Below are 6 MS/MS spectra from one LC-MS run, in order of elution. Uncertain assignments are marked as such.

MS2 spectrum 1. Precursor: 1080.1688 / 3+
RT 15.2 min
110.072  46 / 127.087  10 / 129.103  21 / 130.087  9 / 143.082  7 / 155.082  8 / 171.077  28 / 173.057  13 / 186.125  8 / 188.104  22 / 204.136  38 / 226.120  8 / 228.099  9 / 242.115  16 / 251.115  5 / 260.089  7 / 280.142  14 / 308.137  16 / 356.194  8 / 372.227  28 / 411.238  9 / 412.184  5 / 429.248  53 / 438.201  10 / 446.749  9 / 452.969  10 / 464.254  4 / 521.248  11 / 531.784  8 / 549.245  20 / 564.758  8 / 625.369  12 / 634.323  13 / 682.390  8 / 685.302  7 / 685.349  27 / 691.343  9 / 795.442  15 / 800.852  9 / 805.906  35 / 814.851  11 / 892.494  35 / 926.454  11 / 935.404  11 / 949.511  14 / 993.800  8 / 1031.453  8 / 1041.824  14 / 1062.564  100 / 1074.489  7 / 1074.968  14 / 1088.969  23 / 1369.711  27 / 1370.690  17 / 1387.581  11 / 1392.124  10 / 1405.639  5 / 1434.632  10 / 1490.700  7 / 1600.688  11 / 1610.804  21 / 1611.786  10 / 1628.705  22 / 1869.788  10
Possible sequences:
1. DGSP[Oxidation]GGKGDRGENGSP[Oxidation]GAP[Oxidation]GAP[Oxidation]GHP[Oxidation]GPP[Oxidation]GPVGPAGK | outside chance, 30%
2. other | favoured, 70%
Peak assignments:
110.072  imm(H)
127.087  int. GP-CO
129.103  y1-H2O+
130.087  y1-NH3+
143.082  int. P[Oxidation]G-CO
155.082  int. GP
171.077  int. P[Oxidation]G
173.057  b2+
186.125  y2-H2O+
204.136  y2+
226.120  int. GPA
228.099  int. P[Oxidation]GG
242.115  int. P[Oxidation]GA
251.115  int. HP[Oxidation]
260.089  b3+
308.137  b7++
356.194  int. P[Oxidation]GGK
372.227  y4+
412.184  int. P[Oxidation]GAP[Oxidation]G
429.248  y5+
438.201  int. P[Oxidation]GPP[Oxidation]G
446.749  y10++
464.254  int. PP[Oxidation]GPV
531.784  y12++
549.245  int. P[Oxidation]GAP[Oxidation]GH
625.369  y7+
682.390  y8+
685.302  b15-H2O++
685.349  y15++
795.442  y9+
805.906  y18++
814.851  b18++
892.494  y10+
926.454  y21++
935.404  b21++
949.511  y11+
993.800  y33+++
1041.824  y35+++
1062.564  y12+
1074.489  precursor-NH3+++
1088.969  b24++
1369.711  y15+
1387.581  b15+
1405.639  b31++
1610.804  y18+
1628.705  b18+
1869.788  b21+

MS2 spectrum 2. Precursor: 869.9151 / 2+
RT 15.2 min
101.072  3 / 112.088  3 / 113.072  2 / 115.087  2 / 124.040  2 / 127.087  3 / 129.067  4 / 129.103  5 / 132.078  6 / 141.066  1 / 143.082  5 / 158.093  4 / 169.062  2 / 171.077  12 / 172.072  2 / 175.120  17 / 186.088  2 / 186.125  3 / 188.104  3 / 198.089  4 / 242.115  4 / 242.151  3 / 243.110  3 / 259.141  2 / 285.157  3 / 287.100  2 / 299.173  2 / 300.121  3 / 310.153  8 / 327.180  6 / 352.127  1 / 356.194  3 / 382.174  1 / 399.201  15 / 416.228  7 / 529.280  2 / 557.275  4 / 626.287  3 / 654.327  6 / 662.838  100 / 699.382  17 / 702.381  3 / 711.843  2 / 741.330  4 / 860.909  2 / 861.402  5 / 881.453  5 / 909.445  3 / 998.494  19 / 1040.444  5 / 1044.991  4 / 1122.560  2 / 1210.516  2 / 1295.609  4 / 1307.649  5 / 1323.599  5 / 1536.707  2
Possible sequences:
1. GANGDP[Oxidation]GRP[Oxidation]GEP[Oxidation]GLP[Oxidation]GAR | uncertain, 40%
2. other | uncertain, 60%
Peak assignments:
101.072  a2+
112.088  imm(R-NH3)
129.067  b2+
143.082  int. P[Oxidation]G-CO
158.093  y1-NH3+
171.077  int. P[Oxidation]G
172.072  int. NG
175.120  y1+
186.088  int. AN
242.115  int. P[Oxidation]GA
243.110  b3+
287.100  int. NGD
300.121  int. P[Oxidation]GE
327.180  int. P[Oxidation]GR
399.201  y4-NH3+
416.228  y4+
654.327  y13-NH3++
662.838  y13++
699.382  y7+
711.843  y14-NH3++
741.330  b8+
860.909  precursor-H2O++
861.402  precursor-NH3++
998.494  y10+
1040.444  b11+
1210.516  b13+
1295.609  a14+
1307.649  y13-NH3+
1323.599  b14+

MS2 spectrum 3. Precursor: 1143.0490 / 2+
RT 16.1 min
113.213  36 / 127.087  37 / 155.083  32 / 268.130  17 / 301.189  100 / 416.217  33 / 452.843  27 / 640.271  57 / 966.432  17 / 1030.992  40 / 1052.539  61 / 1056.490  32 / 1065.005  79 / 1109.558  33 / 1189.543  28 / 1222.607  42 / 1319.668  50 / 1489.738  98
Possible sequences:
1. VGPP[Oxidation]GSNGNP[Oxidation]GPP[Oxidation]GPP[Oxidation]GPSGKDGPK | outside chance, 30%
2. other | favoured, 70%
Peak assignments:
127.087  int. GP-CO
155.083  int. GP
268.130  int. GPP[Oxidation]
301.189  y3+
416.217  y4+
966.432  b11+
1052.539  y11+
1056.490  y23-NH3++
1065.005  y23++
1109.558  y12+
1222.607  y13+
1319.668  y14+
1489.738  y16+

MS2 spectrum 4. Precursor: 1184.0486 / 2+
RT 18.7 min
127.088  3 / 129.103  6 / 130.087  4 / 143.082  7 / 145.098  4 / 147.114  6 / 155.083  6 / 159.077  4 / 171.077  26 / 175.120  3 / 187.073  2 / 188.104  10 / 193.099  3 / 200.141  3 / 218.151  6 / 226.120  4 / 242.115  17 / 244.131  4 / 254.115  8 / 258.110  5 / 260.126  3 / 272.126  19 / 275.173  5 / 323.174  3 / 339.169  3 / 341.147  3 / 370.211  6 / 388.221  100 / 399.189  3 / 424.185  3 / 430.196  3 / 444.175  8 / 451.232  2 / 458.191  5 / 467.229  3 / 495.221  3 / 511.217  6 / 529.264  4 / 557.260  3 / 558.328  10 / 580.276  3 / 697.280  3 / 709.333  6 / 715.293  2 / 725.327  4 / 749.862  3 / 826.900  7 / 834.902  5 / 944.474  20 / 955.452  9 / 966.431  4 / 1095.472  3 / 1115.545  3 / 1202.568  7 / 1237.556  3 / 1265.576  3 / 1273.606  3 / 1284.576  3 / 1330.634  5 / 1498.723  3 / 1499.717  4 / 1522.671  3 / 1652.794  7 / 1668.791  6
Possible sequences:
1. GEP[Oxidation]GTP[Oxidation]GSPGPAGASGNP[Oxidation]GTDGIP[Oxidation]GAK | uncertain, 55%
2. other | uncertain, 45%
Peak assignments:
127.088  int. PG-CO
129.103  y1-H2O+
130.087  y1-NH3+
143.082  int. P[Oxidation]G-CO
147.114  y1+
155.083  int. PG
159.077  a2+
171.077  int. P[Oxidation]G
187.073  b2+
200.141  y2-H2O+
218.151  y2+
226.120  int. GPA
242.115  int. GSP
258.110  int. P[Oxidation]GS
272.126  a3+
275.173  y3+
323.174  int. PGPA
339.169  int. SPGP
370.211  y4-H2O+
388.221  y4+
399.189  int. DGIP[Oxidation]
430.196  a5+
444.175  int. P[Oxidation]GTDG
451.232  int. PGPAGA
458.191  b5+
557.260  int. P[Oxidation]GTDGI
558.328  y6+
697.280  b8-H2O+
715.293  b8+
749.862  y17++
826.900  y19++
944.474  y10+
955.452  y22++
966.431  b11+
1115.545  y12+
1202.568  y13+
1273.606  y14+
1330.634  y15+
1498.723  y17+
1499.717  y17+ isotope
1652.794  y19+

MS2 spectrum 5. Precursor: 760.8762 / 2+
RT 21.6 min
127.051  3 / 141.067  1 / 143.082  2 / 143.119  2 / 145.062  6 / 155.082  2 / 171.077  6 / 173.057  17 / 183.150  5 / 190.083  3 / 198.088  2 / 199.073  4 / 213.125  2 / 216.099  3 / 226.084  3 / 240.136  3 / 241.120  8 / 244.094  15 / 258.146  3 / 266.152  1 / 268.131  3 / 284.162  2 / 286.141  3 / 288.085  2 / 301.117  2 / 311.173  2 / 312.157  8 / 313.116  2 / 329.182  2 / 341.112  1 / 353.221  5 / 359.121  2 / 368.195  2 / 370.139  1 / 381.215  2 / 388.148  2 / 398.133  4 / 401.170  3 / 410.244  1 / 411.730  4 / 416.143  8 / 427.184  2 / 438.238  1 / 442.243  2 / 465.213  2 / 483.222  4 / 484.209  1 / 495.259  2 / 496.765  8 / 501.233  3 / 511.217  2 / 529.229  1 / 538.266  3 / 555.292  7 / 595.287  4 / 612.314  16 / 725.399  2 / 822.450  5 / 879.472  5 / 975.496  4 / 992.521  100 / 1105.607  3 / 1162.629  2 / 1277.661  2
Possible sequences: no reliable match

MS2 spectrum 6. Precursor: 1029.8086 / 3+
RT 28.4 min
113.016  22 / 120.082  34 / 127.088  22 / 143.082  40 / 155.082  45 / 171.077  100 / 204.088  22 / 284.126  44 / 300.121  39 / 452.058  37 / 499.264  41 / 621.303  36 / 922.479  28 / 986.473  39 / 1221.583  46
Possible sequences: no confident match

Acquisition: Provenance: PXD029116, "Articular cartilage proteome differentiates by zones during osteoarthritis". Organism(s): Homo sapiens. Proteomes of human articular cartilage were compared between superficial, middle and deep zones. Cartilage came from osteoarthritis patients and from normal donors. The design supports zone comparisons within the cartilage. Conditions of this sample: material: articular cartilage; extract: superficial zone. Proteins were proteolysed with trypsin. Run on Q Exactive.